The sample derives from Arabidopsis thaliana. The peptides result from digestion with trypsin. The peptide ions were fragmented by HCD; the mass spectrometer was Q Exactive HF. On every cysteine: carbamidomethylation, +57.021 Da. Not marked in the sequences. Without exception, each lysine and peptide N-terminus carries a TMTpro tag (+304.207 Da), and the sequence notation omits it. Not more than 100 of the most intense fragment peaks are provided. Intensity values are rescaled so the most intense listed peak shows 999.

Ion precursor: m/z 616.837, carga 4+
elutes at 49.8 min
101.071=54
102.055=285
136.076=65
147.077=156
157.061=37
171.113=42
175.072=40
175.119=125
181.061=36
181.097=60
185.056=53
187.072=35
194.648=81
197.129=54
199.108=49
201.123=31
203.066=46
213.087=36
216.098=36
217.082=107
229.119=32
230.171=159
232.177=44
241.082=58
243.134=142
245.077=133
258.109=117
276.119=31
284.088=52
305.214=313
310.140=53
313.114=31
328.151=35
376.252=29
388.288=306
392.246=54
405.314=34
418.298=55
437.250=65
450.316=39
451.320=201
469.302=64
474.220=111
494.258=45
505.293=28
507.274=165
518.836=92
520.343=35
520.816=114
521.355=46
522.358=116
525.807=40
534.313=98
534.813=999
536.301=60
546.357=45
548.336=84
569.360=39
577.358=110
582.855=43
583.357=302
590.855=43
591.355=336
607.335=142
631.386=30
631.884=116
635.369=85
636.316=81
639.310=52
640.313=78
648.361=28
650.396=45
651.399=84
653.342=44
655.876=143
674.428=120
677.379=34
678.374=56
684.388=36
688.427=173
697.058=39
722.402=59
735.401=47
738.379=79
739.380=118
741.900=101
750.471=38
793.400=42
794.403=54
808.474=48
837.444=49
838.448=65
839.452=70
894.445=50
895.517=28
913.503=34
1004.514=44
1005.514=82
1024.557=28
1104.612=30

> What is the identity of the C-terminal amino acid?
Leucine or isoleucine [L/I].

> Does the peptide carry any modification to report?
Negative.

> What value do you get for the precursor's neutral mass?
2463.319 Da, which is the difference m/z − 1.00728 multiplied by 4.

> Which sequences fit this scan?
SDEKIEGDSSKDEL, probability 99%

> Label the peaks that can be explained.
m/z 808.474: y4
m/z 392.246: b1
m/z 507.274: b2
m/z 636.316: b3
m/z 534.813: b4(2+)
m/z 591.355: b5(2+)
m/z 655.876: b6(2+)
m/z 684.388: b7(2+)
m/z 741.900: b8(2+)
m/z 697.058: b11(3+)
m/z 735.401: b12(3+)
m/z 243.134: y2-H2O
m/z 525.807: b4-H2O(2+)
m/z 635.369: int. SKD
m/z 677.379: int. DEK
m/z 722.402: int. DSSK
m/z 102.055: Imm-E
m/z 305.214: cleaved tag
Likely interfering peptide: SGSAADSQVVSDYVR, charge 3, m/z 615.65; its peaks: y1 175.119, y3 437.250, b3 536.301, b4 607.335, y5 639.310, b5 678.374, y6 738.379, b6 793.400, y7 837.444